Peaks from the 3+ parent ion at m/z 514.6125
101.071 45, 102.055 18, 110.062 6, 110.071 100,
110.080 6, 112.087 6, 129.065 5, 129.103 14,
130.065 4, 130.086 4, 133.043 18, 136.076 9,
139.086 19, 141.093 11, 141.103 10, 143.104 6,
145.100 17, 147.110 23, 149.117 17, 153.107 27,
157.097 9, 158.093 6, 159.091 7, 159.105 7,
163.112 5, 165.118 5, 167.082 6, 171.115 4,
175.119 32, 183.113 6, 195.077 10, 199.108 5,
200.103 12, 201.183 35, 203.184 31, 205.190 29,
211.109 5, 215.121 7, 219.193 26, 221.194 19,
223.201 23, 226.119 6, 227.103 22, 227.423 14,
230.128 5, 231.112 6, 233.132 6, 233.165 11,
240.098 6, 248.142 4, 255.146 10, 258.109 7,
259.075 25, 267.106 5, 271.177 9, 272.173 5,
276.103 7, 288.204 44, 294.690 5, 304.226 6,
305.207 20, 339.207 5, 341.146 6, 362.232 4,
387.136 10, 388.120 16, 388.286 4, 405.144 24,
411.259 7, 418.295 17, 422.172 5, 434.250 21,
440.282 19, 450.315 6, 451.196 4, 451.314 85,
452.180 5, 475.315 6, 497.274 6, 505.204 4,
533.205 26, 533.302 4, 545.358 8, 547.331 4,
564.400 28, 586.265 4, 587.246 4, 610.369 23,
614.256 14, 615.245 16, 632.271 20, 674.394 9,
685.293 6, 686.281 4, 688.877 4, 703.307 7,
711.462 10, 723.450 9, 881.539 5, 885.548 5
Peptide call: QM(+15.99)EQVAQFLK(+304.21)
Confidence: 99%
Modified residues: oxidation on M2 and an iTRAQ 8-plex tag on K10
Molecular formula: C61[13C]7H112N17[15N]O20S
Calculated mass: 1540.8226 Da
Explained intensity: 28%
Bonds covered: 8 of 9
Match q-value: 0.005
Precursor neutral mass: 1540.816 Da
Order not shown by the fragments: Q1-M2
Assignments: a1 101.07; Imm-E 102.06; b2-NH3 259.08; b2 276.10; b3-CH4SO 341.15; b3-H2O 387.14; b3-NH3 388.12; b3 405.14; y1 451.31; a4 505.20; b4 533.21; y2 564.40; b5-H2O 614.26; b5-NH3 615.25; b5 632.27; b6-H2O 685.29; b6-NH3 686.28; b6 703.31; y3 711.46

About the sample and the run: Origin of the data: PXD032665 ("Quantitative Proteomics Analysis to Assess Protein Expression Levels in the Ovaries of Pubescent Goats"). The sample material stems from Capra hircus. Experimental condition: strain: Anhui white goat; material: ovary; itraq mix: prepubertal and pubertal ovaries. Protein cleavage by trypsin. Source instrument: Q Exactive HF.